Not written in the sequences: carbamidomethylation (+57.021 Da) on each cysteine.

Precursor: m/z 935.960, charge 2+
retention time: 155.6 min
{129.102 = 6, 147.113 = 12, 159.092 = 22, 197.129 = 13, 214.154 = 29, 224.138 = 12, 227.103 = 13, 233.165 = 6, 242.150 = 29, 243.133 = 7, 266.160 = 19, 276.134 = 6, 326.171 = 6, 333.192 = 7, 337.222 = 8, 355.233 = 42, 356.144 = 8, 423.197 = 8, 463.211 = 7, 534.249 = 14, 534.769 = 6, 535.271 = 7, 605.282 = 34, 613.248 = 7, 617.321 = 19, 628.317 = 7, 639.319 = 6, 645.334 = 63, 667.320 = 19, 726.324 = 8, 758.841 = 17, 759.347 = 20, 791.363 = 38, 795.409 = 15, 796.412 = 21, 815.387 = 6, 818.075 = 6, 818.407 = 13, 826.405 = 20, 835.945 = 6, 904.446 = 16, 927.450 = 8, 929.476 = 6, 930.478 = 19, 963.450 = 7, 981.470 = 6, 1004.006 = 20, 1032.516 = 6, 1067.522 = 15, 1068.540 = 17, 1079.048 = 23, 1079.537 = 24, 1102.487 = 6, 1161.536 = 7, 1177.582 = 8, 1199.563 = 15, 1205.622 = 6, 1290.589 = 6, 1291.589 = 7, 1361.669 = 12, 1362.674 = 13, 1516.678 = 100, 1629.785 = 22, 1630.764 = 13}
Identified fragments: y4 (463.211); y5 (534.249); y6 (605.282); y7 (791.363); y8 (904.446); y9 (1032.516); y10 (1161.536); y11 (1290.589); y13 (1516.678); y13²⁺ (758.841); y14 (1629.785); y14²⁺ (815.387); b2 (242.150); b3 (355.233); b2-H2O (224.138); b3-H2O (337.222); a2 (214.154); p-NH3²⁺ (927.450); internal PE (227.103); internal PEE (356.144); internal PEEEQ (613.248); imm. W (159.092); y13²⁺+i (759.347); y11+i (1291.589)
Proposed peptide: QLLPEEEQLWAACAGR
Conf.: 99%
Modified residues: only the fixed ones; Molecular formula: C81H127N23O26S; Theoretical neutral mass: 1869.9043 Da; Intensity explained: 48%; Bond coverage: 10 of 15; Measured neutral mass: 1869.905 Da; Order not shown by the fragments: Q1-L2, P4-E5, C13-R16

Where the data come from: Organism(s): Homo sapiens. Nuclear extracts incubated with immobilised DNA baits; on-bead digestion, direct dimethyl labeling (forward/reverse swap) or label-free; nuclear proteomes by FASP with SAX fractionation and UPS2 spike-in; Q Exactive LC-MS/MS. Sample conditions: material: peripheral blood mononuclear cell nuclear extract; treatment: none (nuclear proteome); extract: nuclear extract, FASP digest; method: label-free, SAX fractionation; fraction: SAX pH 4. The fragments were produced by HCD.